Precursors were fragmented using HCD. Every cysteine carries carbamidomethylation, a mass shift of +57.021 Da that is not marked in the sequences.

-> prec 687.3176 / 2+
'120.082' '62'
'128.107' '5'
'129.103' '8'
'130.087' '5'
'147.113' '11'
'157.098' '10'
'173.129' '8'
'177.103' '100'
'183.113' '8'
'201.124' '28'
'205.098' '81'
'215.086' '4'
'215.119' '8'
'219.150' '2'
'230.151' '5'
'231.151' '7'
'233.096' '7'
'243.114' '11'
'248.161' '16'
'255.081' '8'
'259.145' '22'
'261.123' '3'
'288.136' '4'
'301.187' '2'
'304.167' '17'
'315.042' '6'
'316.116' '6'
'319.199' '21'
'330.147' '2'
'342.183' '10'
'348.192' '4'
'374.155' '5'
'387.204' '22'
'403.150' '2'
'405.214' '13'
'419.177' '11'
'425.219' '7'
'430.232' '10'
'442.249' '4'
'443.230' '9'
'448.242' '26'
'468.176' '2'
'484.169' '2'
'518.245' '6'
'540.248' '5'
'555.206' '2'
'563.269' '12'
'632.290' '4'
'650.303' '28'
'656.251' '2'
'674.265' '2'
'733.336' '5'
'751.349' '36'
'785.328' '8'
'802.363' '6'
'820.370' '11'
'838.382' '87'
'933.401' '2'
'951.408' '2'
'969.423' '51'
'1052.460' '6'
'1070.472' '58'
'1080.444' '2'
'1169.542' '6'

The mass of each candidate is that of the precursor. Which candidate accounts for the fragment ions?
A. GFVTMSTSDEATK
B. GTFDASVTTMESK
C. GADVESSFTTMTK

Which one? A, GFVTMSTSDEATK. The counts of b and y ions that match are 14 for A, 1 for B and 2 for C.

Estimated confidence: high, 99%
Assigned peaks:
120.08  Imm-F
129.10  y1-H2O
130.09  y1-NH3
147.11  y1
173.13  int(VT-CO)
177.10  a2
183.11  int(VT-H2O)
201.12  int(VT)
205.10  b2
215.09  int(TM-H2O)
230.15  y2-H2O
233.10  int(TM)
248.16  y2
301.19  y3-H2O
304.17  b3
316.12  int(DEA)
319.20  y3
348.19  int(FVT)
387.20  b4-H2O
403.15  int(SDEA)
405.21  b4
430.23  y4-H2O
448.24  y4
518.25  b5-H2O
563.27  y5
632.29  y6-H2O
650.30  y6
733.34  y7-H2O
751.35  y7
820.37  y8-H2O
838.38  y8
951.41  y9-H2O
969.42  y9
1052.46  y10-H2O
1070.47  y10
1169.54  y11